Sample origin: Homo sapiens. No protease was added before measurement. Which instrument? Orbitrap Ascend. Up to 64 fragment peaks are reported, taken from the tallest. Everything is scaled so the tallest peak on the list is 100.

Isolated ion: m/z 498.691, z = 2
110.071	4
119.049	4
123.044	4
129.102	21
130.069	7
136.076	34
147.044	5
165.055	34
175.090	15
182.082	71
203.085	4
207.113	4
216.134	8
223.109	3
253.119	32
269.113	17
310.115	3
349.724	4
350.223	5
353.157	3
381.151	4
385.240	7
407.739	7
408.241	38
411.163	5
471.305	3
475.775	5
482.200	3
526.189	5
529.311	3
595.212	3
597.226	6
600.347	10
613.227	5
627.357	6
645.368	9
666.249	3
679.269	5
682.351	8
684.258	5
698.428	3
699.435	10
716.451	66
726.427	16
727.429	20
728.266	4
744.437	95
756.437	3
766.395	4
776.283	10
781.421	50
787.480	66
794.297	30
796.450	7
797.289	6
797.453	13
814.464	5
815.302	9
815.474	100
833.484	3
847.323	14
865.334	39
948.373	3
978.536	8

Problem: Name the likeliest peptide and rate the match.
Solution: MADGHTDSY
Certainty: near certain

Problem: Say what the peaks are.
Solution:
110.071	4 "imm H"
119.049	4 "unassigned"
123.044	4 "unassigned"
129.102	21 "unassigned"
130.069	7 "unassigned"
136.076	34 "imm Y"
147.044	5 "unassigned"
165.055	34 "unassigned"
175.090	15 "a2"
182.082	71 "y1"
203.085	4 "b2"
207.113	4 "unassigned"
216.134	8 "unassigned"
223.109	3 "unassigned"
253.119	32 "unassigned"
269.113	17 "y2"
310.115	3 "int(DGH)"
349.724	4 "unassigned"
350.223	5 "unassigned"
353.157	3 "unassigned"
381.151	4 "int(ADGH)"
385.240	7 "unassigned"
407.739	7 "unassigned"
408.241	38 "unassigned"
411.163	5 "int(DGHT)"
471.305	3 "unassigned"
475.775	5 "unassigned"
482.200	3 "unassigned"
526.189	5 "unassigned"
529.311	3 "unassigned"
595.212	3 "unassigned"
597.226	6 "unassigned"
600.347	10 "unassigned"
613.227	5 "unassigned"
627.357	6 "unassigned"
645.368	9 "unassigned"
666.249	3 "unassigned"
679.269	5 "y6"
682.351	8 "unassigned"
684.258	5 "unassigned"
698.428	3 "unassigned"
699.435	10 "unassigned"
716.451	66 "unassigned"
726.427	16 "unassigned"
727.429	20 "unassigned"
728.266	4 "b7"
744.437	95 "unassigned"
756.437	3 "unassigned"
766.395	4 "unassigned"
776.283	10 "y7-H2O"
781.421	50 "unassigned"
787.480	66 "unassigned"
794.297	30 "y7"
796.450	7 "unassigned"
797.289	6 "b8-H2O"
797.453	13 "unassigned"
814.464	5 "unassigned"
815.302	9 "b8"
815.474	100 "unassigned"
833.484	3 "unassigned"
847.323	14 "y8-H2O"
865.334	39 "y8"
948.373	3 "unassigned"
978.536	8 "unassigned"
Further peaks fit a co-eluting peptide: SKVRSSVAY [z=2] - 216.134 b2, 253.119 y2, 471.305 b4, 645.368 b6, 682.351 y6, 744.437 b7, 781.421 y7, 815.474 b8